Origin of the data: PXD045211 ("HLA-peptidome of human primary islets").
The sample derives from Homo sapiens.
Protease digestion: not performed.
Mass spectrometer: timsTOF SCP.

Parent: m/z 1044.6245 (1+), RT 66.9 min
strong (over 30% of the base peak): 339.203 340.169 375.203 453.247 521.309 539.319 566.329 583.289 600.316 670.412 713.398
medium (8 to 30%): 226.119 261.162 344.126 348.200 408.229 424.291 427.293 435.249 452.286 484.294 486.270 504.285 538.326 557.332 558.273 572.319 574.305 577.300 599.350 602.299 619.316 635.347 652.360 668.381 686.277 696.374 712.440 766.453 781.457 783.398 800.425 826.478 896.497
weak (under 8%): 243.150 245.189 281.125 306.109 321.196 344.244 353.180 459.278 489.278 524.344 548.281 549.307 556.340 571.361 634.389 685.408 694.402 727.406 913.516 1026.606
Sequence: FINPQLLSI - 0.99
Elemental formula: C50H81N11O13
Theoretical neutral mass: 1043.6015 Da
Error: +15.0 ppm
Explained intensity: 56%
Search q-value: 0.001
Protein: ATP-binding cassette sub-family C member 3 (ABCC3, O15438)
Protein positions: 326-334
Organism: Homo sapiens
Neutral mass: 1043.617 Da
Order not fixed by the main ion series: F1-I2, P4-Q5
Assignments: 261.162 b2 | 339.203 internal PQL | 375.203 b3 | 427.293 y4-H2O | 452.286 internal PQLL | 453.247 internal INPQ | 539.319 internal PQLLS | 556.340 y5-NH3 | 572.319 a5 | 583.289 b5-NH3 | 600.316 b5 | 670.412 y6 | 685.408 a6 | 696.374 b6-NH3 | 713.398 b6 | 766.453 y7-H2O | 826.478 b7 | 896.497 b8-NH3 | 913.516 b8 | 1026.606 parent-H2O